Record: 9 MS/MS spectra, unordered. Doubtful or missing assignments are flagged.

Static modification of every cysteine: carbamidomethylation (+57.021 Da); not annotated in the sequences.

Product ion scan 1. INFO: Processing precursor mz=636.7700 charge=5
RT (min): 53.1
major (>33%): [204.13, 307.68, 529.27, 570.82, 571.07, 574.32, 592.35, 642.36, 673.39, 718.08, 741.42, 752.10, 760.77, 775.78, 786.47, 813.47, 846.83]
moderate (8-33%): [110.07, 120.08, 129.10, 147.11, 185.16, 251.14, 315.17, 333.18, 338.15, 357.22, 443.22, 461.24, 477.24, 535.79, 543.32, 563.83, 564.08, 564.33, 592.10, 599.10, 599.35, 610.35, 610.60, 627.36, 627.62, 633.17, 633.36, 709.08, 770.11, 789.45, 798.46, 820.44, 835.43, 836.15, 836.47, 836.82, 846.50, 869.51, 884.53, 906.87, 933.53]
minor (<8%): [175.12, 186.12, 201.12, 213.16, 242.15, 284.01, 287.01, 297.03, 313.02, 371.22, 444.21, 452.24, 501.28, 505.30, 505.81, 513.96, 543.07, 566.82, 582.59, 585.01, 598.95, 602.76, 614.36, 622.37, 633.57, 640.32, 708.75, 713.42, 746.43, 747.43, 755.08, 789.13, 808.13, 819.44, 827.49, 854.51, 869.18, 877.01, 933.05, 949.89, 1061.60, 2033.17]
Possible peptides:
1) GDRTVLVIAHRLQTVQRAHQILVLQEGK isolated at M+1 (prob. 70%)
2) GDRTVLVIAHRLQ(deam)TVQRAHQILVLQEGK (prob. 5%)
3) GDRTVLVIAHRLQTVQ(deam)RAHQILVLQEGK (prob. 5%)
4) GDRTVLVIAHRLQTVQRAHQ(deam)ILVLQEGK (prob. 5%)
Organism: Homo sapiens | Measured neutral mass: 3178.814 Da (M+1 peak)
Interpreted peaks for the leading candidate:
813.47	y21+++
741.42	b7
642.36	b6
752.10	y19+++
775.78	y20+++
718.08	b19+++
760.77	b20+++
846.83	y22+++ 13C
673.39	y6
786.47	y7
574.32	y5
204.13	y2
529.27	b5
869.51	b23+++ 13C
846.50	y22+++
798.46	b21+++
129.10	y1-H2O
315.17	y3-H2O
185.16	internal-VL-CO
906.87	b24+++
633.36	p-NH3^5 13C
333.18	y3
110.07	immonium H
461.24	y4
836.15	b22+++
147.11	y1
633.17	p-NH3^5
443.22	y4-H2O
444.21	y4-NH3
869.18	b23+++
213.16	internal-VL
614.36	a6
186.12	y2-H2O
505.81	y9-H2O++ 13C
242.15	internal-LQ
505.30	y9-H2O++
633.57	p-NH3^5 13C2
501.28	a5
201.12	internal-TV
371.22	b7++
854.51	b8

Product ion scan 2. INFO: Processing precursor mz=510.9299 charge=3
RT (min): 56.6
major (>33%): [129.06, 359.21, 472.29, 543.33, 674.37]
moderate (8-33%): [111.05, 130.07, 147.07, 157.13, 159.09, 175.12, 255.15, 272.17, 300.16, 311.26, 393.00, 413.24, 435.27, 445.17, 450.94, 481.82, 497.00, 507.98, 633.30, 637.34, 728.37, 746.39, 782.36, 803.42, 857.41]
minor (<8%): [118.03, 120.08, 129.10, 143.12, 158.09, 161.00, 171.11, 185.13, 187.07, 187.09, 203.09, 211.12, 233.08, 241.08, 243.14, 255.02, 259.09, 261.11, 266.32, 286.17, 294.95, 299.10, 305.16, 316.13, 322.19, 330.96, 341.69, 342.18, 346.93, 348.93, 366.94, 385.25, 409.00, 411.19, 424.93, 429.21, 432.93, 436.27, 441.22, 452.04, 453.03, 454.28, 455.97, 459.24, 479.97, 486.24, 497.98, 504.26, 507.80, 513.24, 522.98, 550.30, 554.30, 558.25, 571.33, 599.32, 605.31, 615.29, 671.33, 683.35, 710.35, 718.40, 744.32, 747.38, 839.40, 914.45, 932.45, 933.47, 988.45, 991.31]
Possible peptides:
1) LGELWEEMALSPR (prob. 99%)
Theoretical neutral mass: 1529.7548 Da | Precursor error: +8.5 ppm | Explained intensity: 57% | Organism: Homo sapiens | Measured neutral mass: 1529.768 Da
Interpreted peaks:
543.33	y5
472.29	y4
359.21	y3
674.37	y6
300.16	b3
272.17	y2
803.42	y7
255.15	y2-NH3
857.41	b7
175.12	y1
159.09	immonium W
445.17	internal-WEE
413.24	b4
728.37	b6
157.13	internal-AL-CO
171.11	b2
571.33	a5
342.18	y3-NH3
385.25	a4
710.35	b6-H2O
486.24	internal-GELW
187.07	internal-GE
259.09	internal-EE
599.32	b5
932.45	y8
454.28	y4-H2O
316.13	internal-WE
203.09	internal-MA
988.45	b8
241.08	internal-EE-H2O
839.40	b7-H2O
914.45	y8-H2O
243.14	internal-EL
158.09	y1-NH3
185.13	internal-AL
143.12	a2

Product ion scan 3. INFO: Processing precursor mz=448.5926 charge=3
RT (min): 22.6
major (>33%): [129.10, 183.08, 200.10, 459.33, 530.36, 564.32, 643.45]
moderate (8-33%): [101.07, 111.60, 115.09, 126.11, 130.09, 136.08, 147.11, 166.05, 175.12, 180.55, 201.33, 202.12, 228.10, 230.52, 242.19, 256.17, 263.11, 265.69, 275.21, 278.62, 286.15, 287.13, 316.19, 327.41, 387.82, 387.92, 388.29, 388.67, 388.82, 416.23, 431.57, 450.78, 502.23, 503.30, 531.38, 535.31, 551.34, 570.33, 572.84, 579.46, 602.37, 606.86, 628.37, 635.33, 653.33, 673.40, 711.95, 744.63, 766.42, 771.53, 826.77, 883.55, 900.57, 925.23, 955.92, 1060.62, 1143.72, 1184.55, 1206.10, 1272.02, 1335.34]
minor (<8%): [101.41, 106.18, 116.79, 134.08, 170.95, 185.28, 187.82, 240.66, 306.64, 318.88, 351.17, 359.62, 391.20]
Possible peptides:
1) AQSREQ(deam)LAALKK (prob. 90%)
2) AQSR(cit)EQLAALKK (prob. 10%)
Theoretical neutral mass: 1342.7569 Da | Precursor error: -0.7 ppm | Explained intensity: 42% | Organism: Homo sapiens | Measured neutral mass: 1342.756 Da
Interpreted peaks for the leading candidate:
530.36	y5
129.10	y1-H2O
200.10	b2
459.33	y4
564.32	y10-NH3++
643.45	y6
183.08	b2-NH3
147.11	y1
275.21	y2
572.84	y10++
388.29	y3
287.13	b3
265.69	y5++
101.07	immonium Q
256.17	internal-LAA
502.23	internal-SREQ(deam)
130.09	y1-NH3
351.17	b6++

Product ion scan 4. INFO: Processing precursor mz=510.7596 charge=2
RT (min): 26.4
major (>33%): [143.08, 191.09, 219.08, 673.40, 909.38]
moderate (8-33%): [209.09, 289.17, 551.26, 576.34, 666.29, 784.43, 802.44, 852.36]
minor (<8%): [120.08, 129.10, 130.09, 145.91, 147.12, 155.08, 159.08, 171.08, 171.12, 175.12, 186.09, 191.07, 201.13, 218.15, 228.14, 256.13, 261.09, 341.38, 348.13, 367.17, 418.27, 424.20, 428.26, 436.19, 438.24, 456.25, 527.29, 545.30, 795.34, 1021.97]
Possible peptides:
1) SMQ(deam)PGTSLAK (prob. 99%)
Theoretical neutral mass: 1019.4957 Da | Precursor error: +8.7 ppm | Explained intensity: 58% | Organism: Homo sapiens | Measured neutral mass: 1019.505 Da
Interpreted peaks:
673.40	y7
191.09	a2
219.08	b2
576.34	y6
784.43	y8-H2O
802.44	y8
218.15	y2
418.27	y4
147.12	y1
527.29	internal-PGTSLA
129.10	y1-H2O
348.13	b3
456.25	internal-PGTSL
256.13	internal-PGT
261.09	internal-MQ(deam)
159.08	internal-GT
201.13	y2-NH3
130.09	y1-NH3
155.08	internal-PG

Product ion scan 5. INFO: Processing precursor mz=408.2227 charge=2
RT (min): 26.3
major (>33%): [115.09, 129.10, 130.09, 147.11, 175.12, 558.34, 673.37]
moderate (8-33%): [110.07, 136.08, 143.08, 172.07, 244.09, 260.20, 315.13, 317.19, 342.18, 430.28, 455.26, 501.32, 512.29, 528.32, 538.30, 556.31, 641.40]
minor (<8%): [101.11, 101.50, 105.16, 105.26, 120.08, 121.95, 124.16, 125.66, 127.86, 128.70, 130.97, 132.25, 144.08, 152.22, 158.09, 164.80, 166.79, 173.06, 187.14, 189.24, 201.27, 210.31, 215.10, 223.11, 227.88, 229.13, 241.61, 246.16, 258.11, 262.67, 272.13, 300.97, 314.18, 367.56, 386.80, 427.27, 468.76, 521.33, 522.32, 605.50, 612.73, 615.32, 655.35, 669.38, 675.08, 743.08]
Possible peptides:
1) (carb)-VDGALAAR (prob. 99%)
Theoretical neutral mass: 814.4297 Da | Precursor error: +1.4 ppm | Explained intensity: 42% | Organism: Homo sapiens | Measured neutral mass: 814.431 Da
Interpreted peaks:
115.09	a1
673.37	y7
558.34	y6
175.12	y1
143.08	b1
430.28	y4
317.19	y3
501.32	y5
315.13	b3
244.09	internal-DGA
229.13	y2-NH3
258.11	b2
246.16	y2
173.06	internal-DG
655.35	y7-H2O
158.09	y1-NH3

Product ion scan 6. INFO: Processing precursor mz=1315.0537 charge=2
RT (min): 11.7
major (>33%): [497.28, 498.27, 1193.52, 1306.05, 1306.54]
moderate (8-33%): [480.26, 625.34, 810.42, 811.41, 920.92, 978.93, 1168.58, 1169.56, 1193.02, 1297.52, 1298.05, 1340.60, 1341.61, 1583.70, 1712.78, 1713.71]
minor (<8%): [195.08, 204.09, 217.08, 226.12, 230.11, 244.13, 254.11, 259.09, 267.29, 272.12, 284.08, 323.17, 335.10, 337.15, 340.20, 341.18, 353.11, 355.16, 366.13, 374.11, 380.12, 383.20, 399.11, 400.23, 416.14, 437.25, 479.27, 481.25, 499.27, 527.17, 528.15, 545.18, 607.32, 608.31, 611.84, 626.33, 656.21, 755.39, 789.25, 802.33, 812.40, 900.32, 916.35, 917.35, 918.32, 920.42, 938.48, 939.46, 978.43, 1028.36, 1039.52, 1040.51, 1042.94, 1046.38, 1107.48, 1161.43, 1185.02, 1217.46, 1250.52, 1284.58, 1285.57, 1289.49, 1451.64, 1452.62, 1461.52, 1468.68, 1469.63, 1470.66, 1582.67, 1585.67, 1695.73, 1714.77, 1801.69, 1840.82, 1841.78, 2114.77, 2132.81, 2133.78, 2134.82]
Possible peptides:
1) EDGNEEDKEN(deam)QGDETQGQQPPQR (prob. 90%)
2) EDGNEEDKENQGDETQ(deam)GQQPPQR (prob. 5%)
Theoretical neutral mass: 2628.0808 Da | Precursor error: +4.6 ppm | Explained intensity: 68% | Organism: Homo sapiens | Measured neutral mass: 2628.093 Da
Interpreted peaks for the leading candidate:
1306.54	p-NH3++
497.28	y4
1306.05	p-H2O++
1193.52	y21++ 13C
810.42	y7
1193.02	y21++
1583.70	y14
480.26	y4-NH3
1168.58	y10
1712.78	y15
625.34	y5
1340.60	y12
978.93	y17++ 13C
920.92	y16++
400.23	y3
527.17	b5-H2O
1028.36	b9-H2O
1046.38	b9
1039.52	y9
789.25	b7
1461.52	b13
226.12	internal-QP
978.43	y17++
1289.49	b11
1451.64	y13-NH3
1468.68	y13
2132.81	b19
1840.82	y16
938.48	y8
1250.52	y22++
1161.43	b10
259.09	internal-EE
656.21	b6-H2O
545.18	b5
1107.48	y19++
1695.73	y15-NH3
528.15	b5-NH3
2114.77	b19-H2O
1801.69	b16-H2O
608.31	y5-NH3
399.11	b4-NH3
917.35	b8
416.14	b4
323.17	internal-QPP
900.32	b8-NH3
230.11	internal-TQ
479.27	y4-H2O
383.20	y3-NH3
244.13	internal-DK
284.08	b3-H2O
217.08	a2

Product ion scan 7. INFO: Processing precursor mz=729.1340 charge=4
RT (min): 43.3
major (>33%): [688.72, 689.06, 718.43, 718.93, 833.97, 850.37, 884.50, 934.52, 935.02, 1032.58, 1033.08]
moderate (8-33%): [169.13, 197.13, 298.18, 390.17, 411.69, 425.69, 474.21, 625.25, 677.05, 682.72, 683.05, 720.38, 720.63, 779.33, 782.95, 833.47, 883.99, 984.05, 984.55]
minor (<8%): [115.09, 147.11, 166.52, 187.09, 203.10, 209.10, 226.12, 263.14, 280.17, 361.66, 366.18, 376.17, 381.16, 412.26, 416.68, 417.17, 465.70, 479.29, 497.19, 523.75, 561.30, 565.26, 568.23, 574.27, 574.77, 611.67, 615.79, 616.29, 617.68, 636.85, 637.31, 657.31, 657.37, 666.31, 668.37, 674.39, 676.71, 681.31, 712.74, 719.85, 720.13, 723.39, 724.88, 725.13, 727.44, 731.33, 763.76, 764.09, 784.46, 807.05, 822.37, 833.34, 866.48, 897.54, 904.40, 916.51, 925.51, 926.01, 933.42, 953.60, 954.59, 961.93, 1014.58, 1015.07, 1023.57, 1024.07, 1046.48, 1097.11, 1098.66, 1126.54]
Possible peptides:
1) (carb)-AHNMAGPGAPVTTTEPVTVQEILQRPR (prob. 90%)
Theoretical neutral mass: 2912.4927 Da | Precursor error: +4.9 ppm | Explained intensity: 83% | Organism: Homo sapiens | Measured neutral mass: 2912.507 Da
Interpreted peaks:
935.02	y16++ 13C
689.06	y18+++ 13C
1033.08	y18++ 13C
850.37	b9
934.52	y16++
1032.58	y18++
688.72	y18+++
718.93	y12++ 13C
884.50	y15++ 13C
833.97	y14++ 13C
718.43	y12++
883.99	y15++
833.47	y14++
425.69	b9++
984.55	y17++ 13C
390.17	b8++
782.95	y13++
169.13	internal-PV-CO
779.33	b8
984.05	y17++
625.25	b6
474.21	b10++
197.13	internal-PV
298.18	internal-PVT
822.37	a9
1024.07	y18-NH3++
764.09	y21+++ 13C
568.23	b5
724.88	p-NH3++++
1046.48	b11
725.13	p-NH3++++ 13C
417.17	b9-NH3++
1023.57	y18-H2O++
574.77	b12++ 13C
574.27	b12++
763.76	y21+++
926.01	y16-NH3++
616.29	b13-H2O++ 13C
615.79	b13-H2O++
280.17	internal-PVT-H2O
479.29	y12+++
925.51	y16-H2O++
565.26	b12-H2O++
497.19	b4
833.34	b9-NH3
226.12	internal-AGP
361.66	b7++
523.75	b11++
666.31	b14-H2O++
203.10	internal-TT
465.70	b10-NH3++
416.68	b9-H2O++
381.16	b8-H2O++
731.33	b15-NH3++

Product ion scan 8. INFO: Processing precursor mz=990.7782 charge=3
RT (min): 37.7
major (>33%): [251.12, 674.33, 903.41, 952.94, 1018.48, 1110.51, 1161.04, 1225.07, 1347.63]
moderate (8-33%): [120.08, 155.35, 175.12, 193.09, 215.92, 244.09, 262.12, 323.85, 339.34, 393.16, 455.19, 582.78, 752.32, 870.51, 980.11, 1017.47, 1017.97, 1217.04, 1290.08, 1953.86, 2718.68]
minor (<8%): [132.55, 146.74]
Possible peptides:
1) MFNEQTWEVSQQDPSHGEVGEHKDR (prob. 90%)
Theoretical neutral mass: 2969.2998 Da | Precursor error: +4.3 ppm | Explained intensity: 76% | Organism: Homo sapiens | Measured neutral mass: 2969.313 Da
Interpreted peaks:
674.33	y12++
1161.04	y20++
1347.63	y12
903.41	y16++
1225.07	y21++
1110.51	y19++
952.94	y17++
1018.48	y18++ 13C2
251.12	a2
1017.97	y18++ 13C
393.16	b3
175.12	y1
1017.47	y18++
244.09	internal-NE
120.08	immonium F

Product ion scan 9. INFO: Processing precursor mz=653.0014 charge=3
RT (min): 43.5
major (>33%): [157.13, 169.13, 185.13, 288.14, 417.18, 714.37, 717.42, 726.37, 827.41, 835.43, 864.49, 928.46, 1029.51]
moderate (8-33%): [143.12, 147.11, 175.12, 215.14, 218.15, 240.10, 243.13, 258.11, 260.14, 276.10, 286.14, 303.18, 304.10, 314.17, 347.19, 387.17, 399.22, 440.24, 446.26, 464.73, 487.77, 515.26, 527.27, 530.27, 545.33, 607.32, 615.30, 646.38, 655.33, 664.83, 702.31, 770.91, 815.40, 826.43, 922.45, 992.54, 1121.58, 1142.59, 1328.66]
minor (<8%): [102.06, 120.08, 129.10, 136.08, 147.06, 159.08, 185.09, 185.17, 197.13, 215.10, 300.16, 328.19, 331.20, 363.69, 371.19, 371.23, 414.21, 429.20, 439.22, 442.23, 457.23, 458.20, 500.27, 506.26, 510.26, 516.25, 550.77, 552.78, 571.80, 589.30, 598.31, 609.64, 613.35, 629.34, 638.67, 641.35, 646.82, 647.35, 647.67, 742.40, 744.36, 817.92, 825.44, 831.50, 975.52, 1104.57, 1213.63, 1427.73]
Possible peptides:
1) (carb)-IMEIVDAITTTAQSHQR (prob. 99%)
Theoretical neutral mass: 1955.9735 Da | Precursor error: +4.5 ppm | Explained intensity: 51% | Organism: Homo sapiens | Measured neutral mass: 1955.982 Da
Interpreted peaks:
288.14	b2
417.18	b3
835.43	y15++
157.13	internal-AI-CO
185.13	internal-AI
827.41	y7
714.37	y13++
726.37	y6
655.33	y5
770.91	y14++
664.83	y12++
527.27	y4
243.13	internal-EI
815.40	b7
1142.59	y10
515.26	y9++
286.14	internal-VDA
215.14	internal-IT
260.14	a2
607.32	y11++
1328.66	y12
826.43	y15-H2O++
303.18	y2
399.22	internal-IVDA
530.27	b4
175.12	y1
440.24	y3
464.73	y8++
744.36	b6
1213.63	y11
571.80	y10++
414.21	y7++
215.10	internal-VD
129.10	a1
102.06	immonium E
457.23	internal-EIVD
1427.73	y13
598.31	y11-H2O++
300.16	internal-DAI
629.34	b5
197.13	internal-IT-H2O
328.19	internal-IVD
363.69	y6++

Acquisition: Sampled organism(s): Homo sapiens. Digestion of the proteins employed trypsin. Acquired with HCD fragmentation.